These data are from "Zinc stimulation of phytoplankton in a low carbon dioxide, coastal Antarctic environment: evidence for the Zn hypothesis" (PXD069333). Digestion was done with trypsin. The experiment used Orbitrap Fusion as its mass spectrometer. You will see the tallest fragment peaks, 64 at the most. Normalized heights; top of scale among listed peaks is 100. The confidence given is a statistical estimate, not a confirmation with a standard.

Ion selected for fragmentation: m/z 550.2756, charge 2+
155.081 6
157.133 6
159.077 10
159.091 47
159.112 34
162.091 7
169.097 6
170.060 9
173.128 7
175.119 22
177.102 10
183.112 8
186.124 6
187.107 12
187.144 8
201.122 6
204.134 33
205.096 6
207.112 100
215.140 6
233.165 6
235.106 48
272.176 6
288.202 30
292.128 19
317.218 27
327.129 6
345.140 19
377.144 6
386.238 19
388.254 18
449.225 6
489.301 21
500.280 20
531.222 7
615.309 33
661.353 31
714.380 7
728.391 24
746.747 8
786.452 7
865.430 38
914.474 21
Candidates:
  YAGFGDTAIGK	0.99
Chemical formula: C50H74N12O16
Error: +1.9 ppm
Bond coverage: 7 of 10
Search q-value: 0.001
Order not shown by the fragments: Y1-A2, G5-D6, G10-K11
Fragment ions: 204.134 -> y2+ +GK | 317.218 -> y3+ +I | 388.254 -> y4+ +A | 489.301 -> y5+ +T | 661.353 -> y7+ +GD | 865.430 -> y9+ +GF | 235.106 -> b2+ +YA | 292.128 -> b3+ +G | 186.124 -> y2-H2O+ | 187.107 -> y2-NH3+ | 207.112 -> a2+ | 177.102 -> internal GF-CO | 205.096 -> internal GF | 345.140 -> internal GDTA | 377.144 -> internal GFGD